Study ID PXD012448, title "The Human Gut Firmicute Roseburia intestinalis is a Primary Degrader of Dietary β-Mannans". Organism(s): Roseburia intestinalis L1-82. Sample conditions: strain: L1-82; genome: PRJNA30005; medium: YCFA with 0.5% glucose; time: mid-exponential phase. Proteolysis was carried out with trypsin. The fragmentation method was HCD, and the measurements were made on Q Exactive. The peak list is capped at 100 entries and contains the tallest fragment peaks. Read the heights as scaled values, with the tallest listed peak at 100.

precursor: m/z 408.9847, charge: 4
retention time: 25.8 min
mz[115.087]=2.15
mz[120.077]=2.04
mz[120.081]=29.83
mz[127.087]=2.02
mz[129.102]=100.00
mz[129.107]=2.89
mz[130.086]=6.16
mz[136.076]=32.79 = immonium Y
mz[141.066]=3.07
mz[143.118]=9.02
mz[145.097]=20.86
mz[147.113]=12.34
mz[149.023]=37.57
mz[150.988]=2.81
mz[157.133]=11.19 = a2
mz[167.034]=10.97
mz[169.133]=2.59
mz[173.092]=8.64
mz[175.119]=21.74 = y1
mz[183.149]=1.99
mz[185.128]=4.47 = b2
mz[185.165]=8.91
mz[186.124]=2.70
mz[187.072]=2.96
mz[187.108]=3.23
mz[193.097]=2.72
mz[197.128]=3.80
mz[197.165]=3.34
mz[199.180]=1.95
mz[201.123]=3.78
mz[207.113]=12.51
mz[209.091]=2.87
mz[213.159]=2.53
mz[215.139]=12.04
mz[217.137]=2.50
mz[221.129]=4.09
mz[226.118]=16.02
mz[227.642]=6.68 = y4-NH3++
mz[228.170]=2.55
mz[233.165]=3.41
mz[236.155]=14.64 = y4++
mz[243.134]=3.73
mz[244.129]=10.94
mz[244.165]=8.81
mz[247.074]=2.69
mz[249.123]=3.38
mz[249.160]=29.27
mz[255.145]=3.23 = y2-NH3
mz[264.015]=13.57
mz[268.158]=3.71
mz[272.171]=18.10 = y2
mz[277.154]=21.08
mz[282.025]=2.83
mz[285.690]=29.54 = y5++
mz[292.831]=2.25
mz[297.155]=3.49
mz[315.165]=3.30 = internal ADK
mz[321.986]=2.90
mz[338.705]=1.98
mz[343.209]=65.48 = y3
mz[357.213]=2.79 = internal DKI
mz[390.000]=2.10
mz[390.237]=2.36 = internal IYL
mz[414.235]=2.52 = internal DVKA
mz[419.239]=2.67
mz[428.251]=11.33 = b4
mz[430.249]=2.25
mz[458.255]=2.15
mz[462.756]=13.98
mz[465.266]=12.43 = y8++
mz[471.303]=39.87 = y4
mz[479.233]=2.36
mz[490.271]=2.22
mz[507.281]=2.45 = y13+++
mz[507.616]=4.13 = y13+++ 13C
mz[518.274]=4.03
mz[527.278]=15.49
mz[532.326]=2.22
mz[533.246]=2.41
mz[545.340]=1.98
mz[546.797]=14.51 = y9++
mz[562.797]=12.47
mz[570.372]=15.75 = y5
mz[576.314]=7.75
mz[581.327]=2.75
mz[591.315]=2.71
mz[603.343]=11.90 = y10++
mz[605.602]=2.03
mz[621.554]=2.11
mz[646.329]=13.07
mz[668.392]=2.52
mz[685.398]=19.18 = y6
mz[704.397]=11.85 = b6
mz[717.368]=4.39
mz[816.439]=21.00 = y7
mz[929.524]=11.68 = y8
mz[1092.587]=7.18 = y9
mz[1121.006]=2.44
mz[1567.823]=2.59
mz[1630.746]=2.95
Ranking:
1. LADKIYLMDVKAPR (confidence 99%)
Molecular formula: C74H125N19O20S | Theoretical neutral mass: 1631.9069 Da | Error: +1.7 ppm | Share of listed intensity explained: 41% | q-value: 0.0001 | From protein: Dihydroorotate dehydrogenase B (NAD(+)), electron transfer subunit (RIL182_01612, C7G818) | Residues: 10-23 | Order taken from the database: D3-K4